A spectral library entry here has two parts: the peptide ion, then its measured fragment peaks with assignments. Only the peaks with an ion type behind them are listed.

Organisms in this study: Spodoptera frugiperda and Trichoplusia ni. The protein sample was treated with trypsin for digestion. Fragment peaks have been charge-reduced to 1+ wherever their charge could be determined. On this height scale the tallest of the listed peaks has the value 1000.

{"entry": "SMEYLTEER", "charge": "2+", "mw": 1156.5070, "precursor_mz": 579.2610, "mz_array": [136.076, 158.092, 175.119, 191.085, 219.080, 231.097, 261.090, 287.135, 304.162, 348.122, 433.204, 534.252, 647.336, 810.398, 921.430, 939.441], "intensity_array": [248, 89, 572, 1000, 472, 68, 76, 79, 345, 182, 102, 387, 373, 498, 119, 493], "ann": ["Imm-Y", "y1-NH3+", "y1+", "a2+", "b2+", "int(TE)", "int(ME)", "y2-NH3+", "y2+", "b3+", "y3+", "y4+", "y5+", "y6+", "y7-H2O+", "y7+"]}
Posterior probability: 0.99

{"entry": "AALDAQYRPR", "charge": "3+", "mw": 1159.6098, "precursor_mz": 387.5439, "mz_array": [112.087, 115.087, 136.076, 143.082, 159.077, 175.119, 187.072, 200.103, 201.123, 229.118, 255.145, 272.172, 300.156, 411.247, 574.310, 591.342, 702.369, 719.393, 773.406, 790.432, 888.433, 905.460, 1018.544, 1089.581], "intensity_array": [43, 430, 49, 190, 68, 154, 40, 57, 56, 90, 41, 162, 59, 50, 179, 41, 108, 62, 116, 1000, 169, 582, 530, 217], "ann": ["Imm-R-NH3", "a2+", "Imm-Y", "b2+", "int(DA-CO)", "y1+", "int(DA)", "int(AQ)", "int(LD-CO)", "int(LD)", "y2-NH3+", "y2+", "int(ALD)", "y3-NH3+", "y4-NH3+", "y4+", "y5-NH3+", "y5+", "y6-NH3+", "y6+", "y7-NH3+", "y7+", "y8+", "y9+"]}
Posterior probability: 0.99